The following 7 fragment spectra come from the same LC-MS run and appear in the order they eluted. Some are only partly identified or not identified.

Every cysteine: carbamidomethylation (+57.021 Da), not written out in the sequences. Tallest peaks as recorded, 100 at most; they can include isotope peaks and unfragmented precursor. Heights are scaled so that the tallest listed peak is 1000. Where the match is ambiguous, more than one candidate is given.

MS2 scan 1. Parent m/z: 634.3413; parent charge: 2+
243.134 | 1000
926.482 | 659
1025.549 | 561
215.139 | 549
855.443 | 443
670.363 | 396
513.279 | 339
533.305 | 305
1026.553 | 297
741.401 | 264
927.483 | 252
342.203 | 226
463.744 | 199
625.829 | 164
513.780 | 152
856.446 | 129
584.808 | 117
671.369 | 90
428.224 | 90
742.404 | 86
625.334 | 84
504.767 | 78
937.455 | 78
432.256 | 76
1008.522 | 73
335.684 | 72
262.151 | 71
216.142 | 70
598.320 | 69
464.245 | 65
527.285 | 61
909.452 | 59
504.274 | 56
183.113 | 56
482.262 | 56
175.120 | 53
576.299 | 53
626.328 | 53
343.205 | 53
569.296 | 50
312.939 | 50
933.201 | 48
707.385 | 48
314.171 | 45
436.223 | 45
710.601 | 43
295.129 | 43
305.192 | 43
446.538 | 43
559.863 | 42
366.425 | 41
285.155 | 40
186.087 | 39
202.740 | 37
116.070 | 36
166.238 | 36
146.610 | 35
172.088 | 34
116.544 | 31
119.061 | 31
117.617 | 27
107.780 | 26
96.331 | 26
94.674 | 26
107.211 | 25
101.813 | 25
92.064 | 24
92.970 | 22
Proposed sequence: VE[+14.0157]VANAHTAVSR - fairly confident, 90%
Identified fragments:
175.120  y1
186.087  internal-AN
215.139  a2
216.142  a2 M+1
243.134  b2
262.151  y2
285.155  internal-VAN
314.171  internal-E[+14.0157]VA
335.684  y6²⁺
342.203  b3
343.205  b3 M+1
428.224  y8²⁺
432.256  y4
463.744  y9²⁺
464.245  y9²⁺ M+1
504.274  y10-H2O²⁺
504.767  y10-NH3²⁺
513.279  y10²⁺
513.780  y10²⁺ M+1
527.285  b5
533.305  y5
576.299  y11-NH3²⁺
584.808  y11²⁺
598.320  b6
625.334  precursor-H2O²⁺
625.829  precursor-NH3²⁺
626.328  precursor-NH3²⁺ M+1
670.363  y6
671.369  y6 M+1
741.401  y7
742.404  y7 M+1
855.443  y8
856.446  y8 M+1
909.452  y9-NH3
926.482  y9
927.483  y9 M+1
1008.522  y10-NH3
1025.549  y10
1026.553  y10 M+1

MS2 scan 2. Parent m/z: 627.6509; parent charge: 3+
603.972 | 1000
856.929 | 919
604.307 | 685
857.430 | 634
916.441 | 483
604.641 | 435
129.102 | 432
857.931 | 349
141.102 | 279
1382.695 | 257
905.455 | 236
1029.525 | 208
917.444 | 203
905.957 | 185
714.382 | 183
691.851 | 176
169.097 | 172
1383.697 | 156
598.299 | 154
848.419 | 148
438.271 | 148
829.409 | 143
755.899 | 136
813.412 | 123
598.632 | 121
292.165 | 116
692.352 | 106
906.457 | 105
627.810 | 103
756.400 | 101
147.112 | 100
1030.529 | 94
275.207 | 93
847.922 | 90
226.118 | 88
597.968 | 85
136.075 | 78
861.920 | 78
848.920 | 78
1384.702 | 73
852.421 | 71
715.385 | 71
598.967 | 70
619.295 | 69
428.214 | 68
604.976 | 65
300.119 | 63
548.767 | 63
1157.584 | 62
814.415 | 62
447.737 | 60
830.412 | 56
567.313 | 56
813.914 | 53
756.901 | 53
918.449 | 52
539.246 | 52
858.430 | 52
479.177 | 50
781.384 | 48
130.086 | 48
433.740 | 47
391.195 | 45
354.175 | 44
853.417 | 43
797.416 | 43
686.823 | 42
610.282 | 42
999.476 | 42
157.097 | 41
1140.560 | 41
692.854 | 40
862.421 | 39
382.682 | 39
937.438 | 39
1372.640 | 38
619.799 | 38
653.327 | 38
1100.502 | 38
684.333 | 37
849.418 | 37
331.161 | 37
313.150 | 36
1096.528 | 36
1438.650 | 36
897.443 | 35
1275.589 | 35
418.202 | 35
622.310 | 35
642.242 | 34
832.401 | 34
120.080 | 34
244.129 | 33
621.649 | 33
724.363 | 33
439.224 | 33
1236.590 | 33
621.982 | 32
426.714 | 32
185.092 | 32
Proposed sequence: APSDKPQQLSDFEYKK - confident, 99%
Identified fragments:
120.080  Imm-F
129.102  y1-H2O
130.086  y1-NH3
136.075  Imm-Y
141.102  a2
147.112  y1
157.097  internal-PS-CO
169.097  b2
185.092  internal-PS
226.118  internal-PQ
244.129  internal-DK
275.207  y2
292.165  internal-YK
300.119  internal-PSD
313.150  internal-SDK-H2O
331.161  internal-SDK
354.175  b7-NH3²⁺
418.202  b8-NH3²⁺
426.714  b8²⁺
428.214  internal-PSDK
438.271  y3
479.177  internal-SDFE
567.313  y4
603.972  y15³⁺
604.307  y15³⁺ M+1
604.641  y15³⁺ M+2
604.976  y15³⁺ M+3
621.649  precursor-H2O³⁺
621.982  precursor-H2O³⁺ M+1
653.327  internal-PSDKPQ
691.851  y11²⁺
692.352  y11²⁺ M+1
692.854  y11²⁺ M+2
714.382  y5
715.385  y5 M+1
724.363  b7
755.899  y12²⁺
756.400  y12²⁺ M+1
756.901  y12²⁺ M+2
813.412  y13²⁺
813.914  y13²⁺ M+1
814.415  y13²⁺ M+2
829.409  y6
830.412  y6 M+1
847.922  y14-H2O²⁺
848.419  y14-NH3²⁺
848.920  y14-NH3²⁺ M+1
849.418  y14-NH3²⁺ M+2
852.421  b8
853.417  b8 M+1
856.929  y14²⁺
857.430  y14²⁺ M+1
857.931  y14²⁺ M+2
858.430  y14²⁺ M+3
905.455  y15²⁺
905.957  y15²⁺ M+1
906.457  y15²⁺ M+2
916.441  y7
917.444  y7 M+1
918.449  y7 M+2
1029.525  y8
1030.529  y8 M+1
1140.560  y9-NH3
1157.584  y9
1382.695  y11
1383.697  y11 M+1
1384.702  y11 M+2

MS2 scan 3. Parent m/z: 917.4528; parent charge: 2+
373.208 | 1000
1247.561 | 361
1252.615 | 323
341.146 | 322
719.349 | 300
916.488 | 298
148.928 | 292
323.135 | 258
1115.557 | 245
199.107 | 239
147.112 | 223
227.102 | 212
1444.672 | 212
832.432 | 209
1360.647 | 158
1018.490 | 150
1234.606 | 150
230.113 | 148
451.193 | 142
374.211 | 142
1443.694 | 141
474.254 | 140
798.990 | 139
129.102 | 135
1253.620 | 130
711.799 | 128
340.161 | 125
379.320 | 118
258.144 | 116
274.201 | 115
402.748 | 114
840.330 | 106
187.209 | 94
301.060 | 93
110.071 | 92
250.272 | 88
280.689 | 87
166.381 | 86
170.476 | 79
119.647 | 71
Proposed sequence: N[-17.0265]AATQIHLDADNLTPEK - leaning, 65% / NAATQ[-17.0265]IHLDADNLTPEK - doubtful, 5% / another sequence or form - doubtful, 30%
Identified fragments under the best match:
110.071  Imm-H
129.102  y1-H2O
147.112  y1
199.107  internal-TP
227.102  internal-PE
230.113  internal-TQ
258.144  y2-H2O
323.135  b4-H2O
341.146  b4
373.208  y3
374.211  y3 M+1
451.193  b5-H2O
474.254  y4
719.349  b7
832.432  b8
1018.490  b10
1115.557  y10
1234.606  y11-H2O
1247.561  b12
1252.615  y11
1253.620  y11 M+1
1360.647  b13
1443.694  b14-H2O
1444.672  b14-NH3

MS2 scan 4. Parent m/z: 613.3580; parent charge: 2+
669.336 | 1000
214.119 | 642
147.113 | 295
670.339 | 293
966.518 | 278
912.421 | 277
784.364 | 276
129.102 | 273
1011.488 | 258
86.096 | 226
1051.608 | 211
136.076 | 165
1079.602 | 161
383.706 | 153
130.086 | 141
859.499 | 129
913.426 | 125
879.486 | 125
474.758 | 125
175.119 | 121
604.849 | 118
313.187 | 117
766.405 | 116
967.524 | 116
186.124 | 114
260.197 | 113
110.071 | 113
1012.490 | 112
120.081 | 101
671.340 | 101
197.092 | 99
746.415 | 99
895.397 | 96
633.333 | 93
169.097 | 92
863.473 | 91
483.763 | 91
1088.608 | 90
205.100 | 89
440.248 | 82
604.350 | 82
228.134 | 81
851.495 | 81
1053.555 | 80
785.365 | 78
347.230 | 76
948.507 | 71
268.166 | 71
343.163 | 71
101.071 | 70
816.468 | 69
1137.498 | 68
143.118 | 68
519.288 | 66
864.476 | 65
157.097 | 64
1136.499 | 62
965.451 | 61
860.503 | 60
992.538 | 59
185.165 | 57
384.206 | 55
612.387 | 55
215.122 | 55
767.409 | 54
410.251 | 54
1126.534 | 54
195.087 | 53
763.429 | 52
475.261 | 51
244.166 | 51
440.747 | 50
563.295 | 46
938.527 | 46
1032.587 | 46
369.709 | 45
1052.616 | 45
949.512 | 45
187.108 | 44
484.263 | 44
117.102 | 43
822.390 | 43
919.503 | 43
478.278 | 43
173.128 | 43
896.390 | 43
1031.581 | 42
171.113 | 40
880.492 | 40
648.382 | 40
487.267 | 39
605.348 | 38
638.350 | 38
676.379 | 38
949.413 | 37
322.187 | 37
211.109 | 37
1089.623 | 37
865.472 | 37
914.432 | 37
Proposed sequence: none found

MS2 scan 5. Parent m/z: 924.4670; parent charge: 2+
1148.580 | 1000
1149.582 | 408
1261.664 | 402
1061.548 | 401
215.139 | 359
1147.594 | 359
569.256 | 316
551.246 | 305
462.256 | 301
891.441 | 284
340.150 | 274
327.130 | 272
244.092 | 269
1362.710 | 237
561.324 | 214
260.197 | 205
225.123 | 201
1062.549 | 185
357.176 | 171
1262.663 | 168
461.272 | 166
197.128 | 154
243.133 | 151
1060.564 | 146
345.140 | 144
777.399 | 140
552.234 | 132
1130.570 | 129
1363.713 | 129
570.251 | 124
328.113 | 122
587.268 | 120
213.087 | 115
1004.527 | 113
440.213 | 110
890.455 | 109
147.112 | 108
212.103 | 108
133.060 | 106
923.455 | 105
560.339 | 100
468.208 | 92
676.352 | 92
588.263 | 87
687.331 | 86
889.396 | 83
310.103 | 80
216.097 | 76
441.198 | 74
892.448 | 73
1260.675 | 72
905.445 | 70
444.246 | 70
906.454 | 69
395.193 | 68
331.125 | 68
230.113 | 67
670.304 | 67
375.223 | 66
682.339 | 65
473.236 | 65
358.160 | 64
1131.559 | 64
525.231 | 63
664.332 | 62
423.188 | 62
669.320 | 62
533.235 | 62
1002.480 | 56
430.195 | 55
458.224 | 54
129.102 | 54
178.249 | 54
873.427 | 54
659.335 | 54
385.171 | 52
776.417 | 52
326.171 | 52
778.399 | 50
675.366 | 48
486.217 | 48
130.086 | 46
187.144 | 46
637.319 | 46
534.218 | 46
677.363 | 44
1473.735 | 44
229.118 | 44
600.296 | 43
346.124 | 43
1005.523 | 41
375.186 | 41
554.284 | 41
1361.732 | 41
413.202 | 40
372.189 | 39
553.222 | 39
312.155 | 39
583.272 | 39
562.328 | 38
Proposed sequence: ELDQTISGLNTDVSN[+0.9840]LK - leaning, 75% / ELDQTISGLN[+0.9840]TDVSNLK - doubtful, 20%
Identified fragments under the best match:
129.102  y1-H2O
130.086  y1-NH3
147.112  y1
212.103  internal-QT-H2O
215.139  a2
216.097  internal-NT
225.123  b2-H2O
229.118  internal-LD
230.113  internal-QT
243.133  b2
244.092  internal-DQ
260.197  y2
327.130  internal-DQT-H2O
331.125  internal-NTD
340.150  b3-H2O
345.140  internal-DQT
357.176  internal-LDQ
358.160  b3
372.189  internal-SGLN
375.223  y3
430.195  internal-NTDV
444.246  y4-H2O
458.224  a4
462.256  y4
468.208  b4-H2O
486.217  b4
561.324  y5
562.328  y5 M+1
569.256  b5-H2O
587.268  b5
676.352  y6
682.339  b6-H2O
777.399  y7
778.399  y7 M+1
873.427  y8-H2O
891.441  y8
892.448  y8 M+1
1004.527  y9
1005.523  y9 M+1
1061.548  y10
1062.549  y10 M+1
1130.570  y11-H2O
1131.559  y11-NH3
1148.580  y11
1149.582  y11 M+1
1261.664  y12
1262.663  y12 M+1
1362.710  y13
1363.713  y13 M+1

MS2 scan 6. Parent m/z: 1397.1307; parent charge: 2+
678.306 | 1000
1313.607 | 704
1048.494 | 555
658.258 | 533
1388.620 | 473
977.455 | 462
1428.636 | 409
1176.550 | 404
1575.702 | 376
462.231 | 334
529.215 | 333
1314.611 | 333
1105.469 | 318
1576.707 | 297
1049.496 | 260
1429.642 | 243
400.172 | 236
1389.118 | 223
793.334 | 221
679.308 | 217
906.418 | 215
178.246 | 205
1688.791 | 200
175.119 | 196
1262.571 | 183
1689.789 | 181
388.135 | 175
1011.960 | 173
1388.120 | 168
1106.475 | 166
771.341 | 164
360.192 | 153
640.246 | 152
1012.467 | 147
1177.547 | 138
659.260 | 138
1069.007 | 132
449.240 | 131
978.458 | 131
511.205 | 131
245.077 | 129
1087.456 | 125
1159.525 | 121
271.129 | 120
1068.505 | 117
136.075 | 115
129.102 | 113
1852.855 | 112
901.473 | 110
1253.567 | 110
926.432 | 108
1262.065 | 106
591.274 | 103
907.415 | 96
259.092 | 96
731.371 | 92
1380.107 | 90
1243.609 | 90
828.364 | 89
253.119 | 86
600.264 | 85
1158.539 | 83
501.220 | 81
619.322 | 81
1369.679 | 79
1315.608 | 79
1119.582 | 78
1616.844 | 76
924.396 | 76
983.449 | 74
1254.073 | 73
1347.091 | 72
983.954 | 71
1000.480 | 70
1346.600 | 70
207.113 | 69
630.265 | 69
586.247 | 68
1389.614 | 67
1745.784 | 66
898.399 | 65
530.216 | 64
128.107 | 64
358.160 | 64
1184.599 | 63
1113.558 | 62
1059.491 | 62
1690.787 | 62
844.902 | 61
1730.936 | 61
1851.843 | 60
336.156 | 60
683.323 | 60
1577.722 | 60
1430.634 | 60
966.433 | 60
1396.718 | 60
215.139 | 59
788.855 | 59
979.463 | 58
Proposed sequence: [+42.0106]-LDEEELGNYLFDHQAALDSEGTER - leaning, 75% / another sequence or form - doubtful, 25%
Identified fragments:
128.107  a1
136.075  Imm-Y
175.119  y1
245.077  internal-DE
253.119  b2-H2O
259.092  internal-EE
271.129  b2
388.135  internal-EEE
400.172  b3
462.231  y4
501.220  a4
511.205  b4-H2O
529.215  b4
530.216  b4 M+1
591.274  y5
630.265  a5
640.246  b5-H2O
658.258  b5
659.260  b5 M+1
678.306  y6
679.308  y6 M+1
771.341  b6
793.334  y7
828.364  b7
844.902  y15²⁺
906.418  y8
907.415  y8 M+1
924.396  b8-H2O
926.432  y16²⁺
977.455  y9
978.458  y9 M+1
979.463  y9 M+2
983.449  y17²⁺
983.954  y17²⁺ M+1
1011.960  y18²⁺
1012.467  y18²⁺ M+1
1048.494  y10
1049.496  y10 M+1
1059.491  y19-H2O²⁺
1068.505  y19²⁺
1069.007  y19²⁺ M+1
1087.456  b9-H2O
1105.469  b9
1106.475  b9 M+1
1158.539  y11-H2O
1159.525  y11-NH3
1176.550  y11
1177.547  y11 M+1
1262.065  y22²⁺
1262.571  y22²⁺ M+1
1313.607  y12
1314.611  y12 M+1
1315.608  y12 M+2
1388.120  precursor-H2O²⁺
1388.620  precursor-NH3²⁺
1389.118  precursor-NH3²⁺ M+1
1389.614  precursor-NH3²⁺ M+2
1428.636  y13
1429.642  y13 M+1
1430.634  y13 M+2
1575.702  y14
1576.707  y14 M+1
1577.722  y14 M+2
1688.791  y15
1689.789  y15 M+1
1690.787  y15 M+2
1851.843  y16
1852.855  y16 M+1

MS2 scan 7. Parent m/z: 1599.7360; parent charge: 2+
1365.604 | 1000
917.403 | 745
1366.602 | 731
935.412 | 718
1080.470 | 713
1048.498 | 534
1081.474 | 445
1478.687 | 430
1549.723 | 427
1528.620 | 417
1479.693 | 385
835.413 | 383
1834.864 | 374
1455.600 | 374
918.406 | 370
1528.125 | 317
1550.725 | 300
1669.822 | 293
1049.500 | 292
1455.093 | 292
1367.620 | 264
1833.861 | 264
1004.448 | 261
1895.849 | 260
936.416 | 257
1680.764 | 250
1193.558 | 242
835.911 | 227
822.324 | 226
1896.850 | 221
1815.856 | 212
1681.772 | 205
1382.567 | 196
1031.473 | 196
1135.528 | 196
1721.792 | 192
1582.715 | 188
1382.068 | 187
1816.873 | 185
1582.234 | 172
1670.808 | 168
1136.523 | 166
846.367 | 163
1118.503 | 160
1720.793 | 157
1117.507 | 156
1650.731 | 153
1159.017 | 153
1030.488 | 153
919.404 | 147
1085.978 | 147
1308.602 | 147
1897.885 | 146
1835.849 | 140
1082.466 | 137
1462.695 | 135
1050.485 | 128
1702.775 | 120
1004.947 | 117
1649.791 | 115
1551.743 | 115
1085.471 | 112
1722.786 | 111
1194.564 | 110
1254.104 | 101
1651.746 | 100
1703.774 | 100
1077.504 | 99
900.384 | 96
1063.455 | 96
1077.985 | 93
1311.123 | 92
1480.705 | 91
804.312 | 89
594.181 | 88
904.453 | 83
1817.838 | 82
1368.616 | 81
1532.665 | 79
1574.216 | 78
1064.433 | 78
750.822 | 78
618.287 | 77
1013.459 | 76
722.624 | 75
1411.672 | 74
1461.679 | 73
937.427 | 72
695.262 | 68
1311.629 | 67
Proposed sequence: unknown

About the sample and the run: Derived from Prevotella intermedia ATCC 25611 = DSM 20706. Enzyme: trypsin. Instrument for these spectra: Orbitrap Fusion Lumos.